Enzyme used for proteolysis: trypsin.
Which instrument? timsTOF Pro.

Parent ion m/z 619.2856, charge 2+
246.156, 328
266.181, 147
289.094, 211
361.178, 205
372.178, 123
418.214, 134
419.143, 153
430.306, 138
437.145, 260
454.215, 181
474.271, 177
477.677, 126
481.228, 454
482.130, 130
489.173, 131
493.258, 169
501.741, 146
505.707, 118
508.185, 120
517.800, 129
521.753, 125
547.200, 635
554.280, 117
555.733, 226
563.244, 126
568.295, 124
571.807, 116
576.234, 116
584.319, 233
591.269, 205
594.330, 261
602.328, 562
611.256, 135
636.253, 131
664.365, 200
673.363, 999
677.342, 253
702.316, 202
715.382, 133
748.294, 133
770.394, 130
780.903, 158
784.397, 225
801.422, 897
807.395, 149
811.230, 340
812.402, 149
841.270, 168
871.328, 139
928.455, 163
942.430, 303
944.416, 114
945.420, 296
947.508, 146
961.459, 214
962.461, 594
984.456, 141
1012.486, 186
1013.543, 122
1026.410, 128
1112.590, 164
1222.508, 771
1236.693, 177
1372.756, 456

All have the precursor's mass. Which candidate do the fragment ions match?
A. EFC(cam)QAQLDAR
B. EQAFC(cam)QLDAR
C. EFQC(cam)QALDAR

Candidate A, EFC(cam)QAQLDAR.

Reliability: very strong, 99%
Ions assigned: 246.156 is y2, 361.178 is y3, 474.271 is y4, 602.328 is y5, 673.363 is y6, 801.422 is y7, 961.459 is y8, 481.228 is y8 2+, 437.145 is b3, 636.253 is b5, 584.319 is y5-H2O, 784.397 is y7-NH3, 944.416 is y8-NH3, 419.143 is b3-H2O, 547.200 is b4-H2O